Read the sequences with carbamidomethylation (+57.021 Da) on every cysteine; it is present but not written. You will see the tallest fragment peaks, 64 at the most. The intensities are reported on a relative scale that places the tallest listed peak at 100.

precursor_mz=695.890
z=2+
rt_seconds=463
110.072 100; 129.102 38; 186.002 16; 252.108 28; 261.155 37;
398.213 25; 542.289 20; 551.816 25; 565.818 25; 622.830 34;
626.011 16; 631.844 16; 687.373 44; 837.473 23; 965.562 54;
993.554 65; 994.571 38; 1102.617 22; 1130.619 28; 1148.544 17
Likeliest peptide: TFHRPVVGVHNK (fairly high)
Elemental formula: C63H99N21O15 | Theoretical neutral mass: 1389.7630 Da | Intensity explained: 81% | Backbone bonds with an ion: 5 of 11 | Protein match: DUF676 domain-containing protein (ASPBRDRAFT_171236, A0A1L9URE2) | Protein positions: 170-181 | Residues the ladder does not order: T1-R4, P5-V7, G8-V9
Assigned peaks: 110.072: immonium H; 129.102: y_1-18; 252.108: internal HN; 261.155: y_2; 398.213: y_3; 542.289: b_4; 565.818: b_10(2+); 622.830: b_11(2+); 687.373: precursor-17(2+); 837.473: b_7; 965.562: a_9; 993.554: b_9; 1102.617: a_10; 1130.619: b_10

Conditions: organism=Aspergillus brasiliensis CBS 101740. The sample: strain: CBS 101740; material: conidia; treatment: pulsed light; dose: 1.24 J/cm2. The digestion used trypsin. What were the spectra measured on? Q Exactive HF.